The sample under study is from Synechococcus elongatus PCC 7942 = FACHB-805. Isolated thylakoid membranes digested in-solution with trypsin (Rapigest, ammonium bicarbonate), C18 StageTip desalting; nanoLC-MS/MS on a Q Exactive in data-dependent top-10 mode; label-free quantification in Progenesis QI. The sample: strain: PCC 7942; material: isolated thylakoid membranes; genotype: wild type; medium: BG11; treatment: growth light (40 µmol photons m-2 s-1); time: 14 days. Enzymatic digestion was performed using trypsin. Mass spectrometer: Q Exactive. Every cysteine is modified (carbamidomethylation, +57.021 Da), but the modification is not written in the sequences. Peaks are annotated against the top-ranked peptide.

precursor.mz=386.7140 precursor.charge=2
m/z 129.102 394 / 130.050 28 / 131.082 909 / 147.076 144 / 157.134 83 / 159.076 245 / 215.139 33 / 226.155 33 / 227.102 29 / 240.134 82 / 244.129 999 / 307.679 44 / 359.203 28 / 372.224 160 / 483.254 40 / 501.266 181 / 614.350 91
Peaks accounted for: {"y1 +Q": 147.08, "y2 +P": 244.13, "y3 +K": 372.22, "y4 +E": 501.27, "y5 +L": 614.35, "y5^2": 307.68, "b2 +SA": 159.08, "y1-NH3": 130.05, "y2-NH3": 227.10, "y4-H2O": 483.25, "a2": 131.08, "int(KP)": 226.16}
Putative IDs: {"SALEKPQ": "secure"}
Chemical formula: C33H57N9O12
Calculated mass: 771.4127 Da
Cleavages seen: 5 of 6
Protein match: Phosphate-binding protein (Synpcc7942_2444, Q31KE5)
Position in protein: 271-277
Organism: Synechococcus elongatus
Neutral mass: 771.413 Da
Residues the ladder does not order: S1-A2